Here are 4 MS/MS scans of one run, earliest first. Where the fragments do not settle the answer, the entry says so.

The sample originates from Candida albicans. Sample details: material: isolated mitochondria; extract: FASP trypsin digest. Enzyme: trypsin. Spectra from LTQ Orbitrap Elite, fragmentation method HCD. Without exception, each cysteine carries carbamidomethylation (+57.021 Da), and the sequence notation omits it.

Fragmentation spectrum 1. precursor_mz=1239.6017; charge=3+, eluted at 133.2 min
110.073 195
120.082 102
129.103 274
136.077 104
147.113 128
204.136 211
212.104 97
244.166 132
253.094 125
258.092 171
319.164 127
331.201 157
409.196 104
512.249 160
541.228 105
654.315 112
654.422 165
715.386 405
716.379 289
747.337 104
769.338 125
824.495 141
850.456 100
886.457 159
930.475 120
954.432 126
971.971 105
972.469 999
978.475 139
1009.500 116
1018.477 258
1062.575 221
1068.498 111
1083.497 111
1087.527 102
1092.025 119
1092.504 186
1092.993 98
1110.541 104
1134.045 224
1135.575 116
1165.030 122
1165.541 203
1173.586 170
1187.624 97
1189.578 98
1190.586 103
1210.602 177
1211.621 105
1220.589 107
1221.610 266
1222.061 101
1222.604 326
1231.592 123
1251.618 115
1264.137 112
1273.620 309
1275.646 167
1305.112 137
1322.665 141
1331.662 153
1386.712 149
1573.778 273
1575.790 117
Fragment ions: 147.11 [y1], 204.14 [y2], 319.16 [y3], 715.39 [y6], 972.47 [y8], 1273.62 [y11], 1386.71 [y12], 1190.59 [y21(2+)], 253.09 [b2], 409.20 [b3], 512.25 [b9(2+)], 954.43 [b19(2+)], 1018.48 [b20(2+)], 1165.54 [b22(2+)], 1222.06 [b23(2+)], 129.10 [y1-18], 1083.50 [b21-17(2+)], 541.23 [internal PCPW], 769.34 [internal PCPWLD], 110.07 [immonium H], 120.08 [immonium F]
Putative peptide: HDRPGLLSM[Oxidation]ANAGPNTN[Deamidated]GSQFFITTVPCPWLDGK selected as M+1, likely, 70% / HDRPGLLSM[Oxidation]ANAGPN[Deamidated]TNGSQFFITTVPCPWLDGK selected as M+1, unlikely, 10% / HDRPGLLSM[Oxidation]AN[Deamidated]AGPNTNGSQFFITTVPCPWLDGK selected as M+1, unlikely, 5%

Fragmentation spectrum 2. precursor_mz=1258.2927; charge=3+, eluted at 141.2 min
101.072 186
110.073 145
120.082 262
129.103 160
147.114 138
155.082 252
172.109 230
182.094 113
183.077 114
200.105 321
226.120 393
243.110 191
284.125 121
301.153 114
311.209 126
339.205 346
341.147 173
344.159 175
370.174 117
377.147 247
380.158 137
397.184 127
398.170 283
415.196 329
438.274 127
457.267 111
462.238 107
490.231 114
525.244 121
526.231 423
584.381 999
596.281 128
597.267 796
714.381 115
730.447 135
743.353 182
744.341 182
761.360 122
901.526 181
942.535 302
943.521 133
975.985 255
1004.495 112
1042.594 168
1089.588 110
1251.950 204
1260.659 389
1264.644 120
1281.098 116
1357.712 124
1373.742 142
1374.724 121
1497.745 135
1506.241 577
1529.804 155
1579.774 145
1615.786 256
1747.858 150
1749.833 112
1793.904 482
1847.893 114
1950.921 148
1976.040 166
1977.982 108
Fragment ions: 147.11 [y1], 584.38 [y6], 1042.59 [y10], 1529.80 [y15], 1747.86 [y17], 1506.24 [y27(2+)], 1579.77 [y28(2+)], 200.11 [b2], 301.15 [b3], 415.20 [b5], 761.36 [b8], 129.10 [y1-18], 1497.75 [y27-17(2+)], 182.09 [b2-18], 183.08 [b2-17], 284.13 [b3-17], 341.15 [b4-17], 397.18 [b5-18], 398.17 [b5-17], 525.24 [b6-18], 526.23 [b6-17], 596.28 [b7-18], 597.27 [b7-17], 743.35 [b8-18], 744.34 [b8-17], 1004.50 [b18-17(2+)], 101.07 [a1], 172.11 [a2], 1251.95 [prec-18(3+)], 155.08 [internal PG], 226.12 [internal PQ], 243.11 [internal GGQ], 339.21 [internal PQL], 344.16 [internal TGGQ], 438.27 [internal PGAIV], 714.38 [internal PQLIFD], 110.07 [immonium H], 120.08 [immonium F]
Putative peptide: QATGGQAFPQLIFDHWQVMSGDVTDENSKPGAIVK selected as M+1, probable, 90%
Chemical formula: C167H255N45O53S
Bonds covered: 10 of 34
Protein: Elongation factor 2 (EFT2, Q5A0M4)
Protein's organism: Candida albicans
Order not shown by the fragments: Q1-A2, Q6-A7, P9-V18, M19-S20, G21-D25, E26-K29, P30-V34

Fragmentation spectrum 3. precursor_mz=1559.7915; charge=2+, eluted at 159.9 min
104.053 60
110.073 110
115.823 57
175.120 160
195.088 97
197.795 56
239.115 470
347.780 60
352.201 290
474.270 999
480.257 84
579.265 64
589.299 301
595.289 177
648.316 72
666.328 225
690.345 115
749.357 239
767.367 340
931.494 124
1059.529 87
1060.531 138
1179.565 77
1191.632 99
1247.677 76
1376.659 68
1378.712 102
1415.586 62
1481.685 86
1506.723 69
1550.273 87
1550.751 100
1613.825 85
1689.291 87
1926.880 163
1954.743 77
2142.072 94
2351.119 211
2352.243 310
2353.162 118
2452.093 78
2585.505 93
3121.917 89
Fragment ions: 175.12 [y1], 474.27 [y4], 589.30 [y5], 690.35 [y6], 931.49 [y8], 1378.71 [y12], 239.12 [b2], 352.20 [b3], 480.26 [b4], 595.29 [b5], 666.33 [b6], 767.37 [b7], 1191.63 [b11], 648.32 [b6-18], 749.36 [b7-18], 1060.53 [b10-18], 1550.27 [prec-18(2+)], 1550.75 [prec-17(2+)], 110.07 [immonium H]
Putative peptide: THLQDATPLTLGQEFSGYVQQLTN[Deamidated]GIER selected as M+1, probable, 90%
Chemical formula: C136H213N37O47
Bonds covered: 13 of 27
Protein: fumarate hydratase (FUM12, A0A1D8PKV4)
Protein's organism: Candida albicans
Order not shown by the fragments: T1-H2, P8-L11, G12-S16, G17-Q20, Q21-L22, G25-E27

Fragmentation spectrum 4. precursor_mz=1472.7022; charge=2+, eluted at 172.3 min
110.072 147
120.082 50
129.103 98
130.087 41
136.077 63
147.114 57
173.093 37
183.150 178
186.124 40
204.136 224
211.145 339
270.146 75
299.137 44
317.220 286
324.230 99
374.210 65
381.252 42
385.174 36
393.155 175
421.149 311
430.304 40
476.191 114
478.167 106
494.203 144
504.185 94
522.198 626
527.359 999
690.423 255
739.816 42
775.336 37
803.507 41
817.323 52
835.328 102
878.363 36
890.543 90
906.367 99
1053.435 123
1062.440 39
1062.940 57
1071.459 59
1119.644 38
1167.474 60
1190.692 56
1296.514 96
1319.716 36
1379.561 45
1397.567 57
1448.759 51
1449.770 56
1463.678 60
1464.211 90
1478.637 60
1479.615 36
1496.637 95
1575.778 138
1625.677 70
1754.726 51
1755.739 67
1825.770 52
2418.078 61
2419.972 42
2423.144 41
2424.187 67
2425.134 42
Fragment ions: 147.11 [y1], 204.14 [y2], 317.22 [y3], 430.30 [y4], 527.36 [y5], 690.42 [y6], 803.51 [y7], 890.54 [y8], 1119.64 [y10], 1190.69 [y11], 1319.72 [y12], 1448.76 [y13], 421.15 [b4], 522.20 [b5], 835.33 [b8], 906.37 [b9], 1053.44 [b10], 1167.47 [b11], 1296.51 [b12], 1397.57 [b13], 1496.64 [b14], 1625.68 [b15], 1754.73 [b16], 1825.77 [b17], 1071.46 [b20(2+)], 2418.08 [b22], 129.10 [y1-18], 130.09 [y1-17], 186.12 [y2-18], 504.19 [b5-18], 817.32 [b8-18], 1379.56 [b13-18], 1478.64 [b14-18], 1479.62 [b14-17], 739.82 [b14-18(2+)], 1062.44 [b20-18(2+)], 1062.94 [b20-17(2+)], 393.16 [a4], 494.20 [a5], 1464.21 [prec-17(2+)], 173.09 [internal AT], 183.15 [internal PL-28], 211.15 [internal PL], 324.23 [internal PLI], 374.21 [internal LYP], 381.25 [internal PLIG], 385.17 [internal PSEA], 110.07 [immonium H], 120.08 [immonium F], 136.08 [immonium Y], 1449.77 [y13 isotope], 1755.74 [b16 isotope]
Putative peptide: EN[Ammonia-loss]GHTPSEAFNETVEEATQSLYPLIGK, likely, 70%